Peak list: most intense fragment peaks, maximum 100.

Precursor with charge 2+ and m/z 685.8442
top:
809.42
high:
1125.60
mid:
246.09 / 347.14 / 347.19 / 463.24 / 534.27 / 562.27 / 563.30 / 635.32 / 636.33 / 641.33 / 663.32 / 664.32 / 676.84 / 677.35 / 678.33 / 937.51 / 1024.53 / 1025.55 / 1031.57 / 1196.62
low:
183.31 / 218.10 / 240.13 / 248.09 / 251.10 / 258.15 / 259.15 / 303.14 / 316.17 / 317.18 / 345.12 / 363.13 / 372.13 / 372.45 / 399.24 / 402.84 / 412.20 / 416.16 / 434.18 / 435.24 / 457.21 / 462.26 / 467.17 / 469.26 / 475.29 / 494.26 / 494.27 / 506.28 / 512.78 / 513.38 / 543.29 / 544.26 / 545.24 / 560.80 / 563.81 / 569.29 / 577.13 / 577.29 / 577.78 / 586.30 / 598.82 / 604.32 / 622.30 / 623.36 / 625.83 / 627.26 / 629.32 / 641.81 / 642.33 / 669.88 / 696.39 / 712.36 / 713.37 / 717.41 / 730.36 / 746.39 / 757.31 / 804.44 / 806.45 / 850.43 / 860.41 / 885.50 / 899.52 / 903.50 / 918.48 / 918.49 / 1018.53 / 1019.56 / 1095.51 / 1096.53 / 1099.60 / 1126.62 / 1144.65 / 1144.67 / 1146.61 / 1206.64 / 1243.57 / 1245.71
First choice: C[Propionamide]ATSKPAFFAEK 99%
Modified residues: propionamide on C1
Chemical formula: C62H95N15O18S
Error: +2.8 ppm
Bond coverage: 10 of 11
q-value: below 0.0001
Protein match: Annexin A1 (ANXA1, P04083)
Species: Homo sapiens
Observed mass: 1369.674 Da
Order taken from the database: E11-K12
What each peak is: y3 (347.19); y4 (494.26); y5 (641.33); y6 (712.36); y7 (809.42); y8 (937.51); y8(2+) (469.26); y9 (1024.53); y9(2+) (512.78); y10 (1125.60); y10(2+) (563.30); y11 (1196.62); y11(2+) (598.82); b2 (246.09); b3 (347.14); b4 (434.18); b5 (562.27); b7 (730.36); b10 (1095.51); y2-H2O (258.15); b4-H2O (416.16); b5-H2O (544.26); b5-NH3 (545.24); b8-NH3 (860.41); a2 (218.10); a5 (534.27); precursor-H2O(2+) (676.84); internal-PAF (316.17); internal-TSK (317.18); internal-PAFFAE (663.32)

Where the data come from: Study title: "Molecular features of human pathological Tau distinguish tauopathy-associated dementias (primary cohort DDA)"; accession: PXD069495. The origin of the sample is Homo sapiens. Sample details: material: cerebral cortex; clinical group: Alzheimer disease; extract: sarkosyl-insoluble fraction. The peptides result from digestion with trypsin. Spectra were acquired on timsTOF Pro.